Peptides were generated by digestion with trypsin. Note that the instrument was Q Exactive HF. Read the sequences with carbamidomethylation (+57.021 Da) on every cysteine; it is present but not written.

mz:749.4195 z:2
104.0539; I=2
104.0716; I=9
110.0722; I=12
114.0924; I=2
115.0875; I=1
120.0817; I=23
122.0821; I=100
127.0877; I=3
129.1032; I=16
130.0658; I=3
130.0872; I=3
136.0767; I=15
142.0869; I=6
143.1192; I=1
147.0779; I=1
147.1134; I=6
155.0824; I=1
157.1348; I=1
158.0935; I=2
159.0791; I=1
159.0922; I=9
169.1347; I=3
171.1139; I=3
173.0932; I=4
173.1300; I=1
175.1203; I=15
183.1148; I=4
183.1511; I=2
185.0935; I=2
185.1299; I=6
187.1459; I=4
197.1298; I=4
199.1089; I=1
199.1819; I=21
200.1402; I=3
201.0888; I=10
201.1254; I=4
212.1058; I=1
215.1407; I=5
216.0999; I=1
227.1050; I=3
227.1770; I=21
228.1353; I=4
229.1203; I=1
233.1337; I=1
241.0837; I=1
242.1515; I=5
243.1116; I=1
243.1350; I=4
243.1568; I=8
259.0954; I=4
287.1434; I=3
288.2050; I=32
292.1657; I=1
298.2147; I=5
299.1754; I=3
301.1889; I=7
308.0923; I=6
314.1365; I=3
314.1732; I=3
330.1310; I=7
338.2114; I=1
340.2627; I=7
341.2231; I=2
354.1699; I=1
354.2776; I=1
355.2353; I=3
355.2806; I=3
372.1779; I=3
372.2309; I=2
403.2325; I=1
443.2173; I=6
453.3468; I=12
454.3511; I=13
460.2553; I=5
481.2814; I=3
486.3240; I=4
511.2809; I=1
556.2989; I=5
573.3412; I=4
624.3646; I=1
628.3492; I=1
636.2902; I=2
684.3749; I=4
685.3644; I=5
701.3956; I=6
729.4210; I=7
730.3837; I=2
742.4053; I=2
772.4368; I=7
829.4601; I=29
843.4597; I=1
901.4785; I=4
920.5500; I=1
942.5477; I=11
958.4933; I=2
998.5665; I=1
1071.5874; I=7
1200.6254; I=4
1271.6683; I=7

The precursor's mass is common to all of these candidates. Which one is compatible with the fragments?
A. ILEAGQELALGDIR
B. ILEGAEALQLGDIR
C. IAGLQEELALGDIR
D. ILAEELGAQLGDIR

ILAEELGAQLGDIR, labeled D. Counting the matched b and y ions gives 8 for A, 8 for B, 8 for C and 15 for D.

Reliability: confident, 99%
Annotated peaks: 158.0935 (y1-NH3) | 175.1203 (y1) | 199.1819 (a2) | 227.1770 (b2) | 242.1515 (int. LGA) | 288.2050 (y2) | 298.2147 (b3) | 299.1754 (int. QLG) | 314.1732 (int. LAE) | 330.1310 (int. AEE) | 354.1699 (int. EEL-H2O) | 372.1779 (int. EEL) | 403.2325 (y3) | 443.2173 (int. LAEE) | 460.2553 (y4) | 556.2989 (b5) | 573.3412 (y5) | 684.3749 (y6-NH3) | 701.3956 (y6) | 772.4368 (y7) | 829.4601 (y8) | 942.5477 (y9) | 1071.5874 (y10) | 1200.6254 (y11) | 1271.6683 (y12)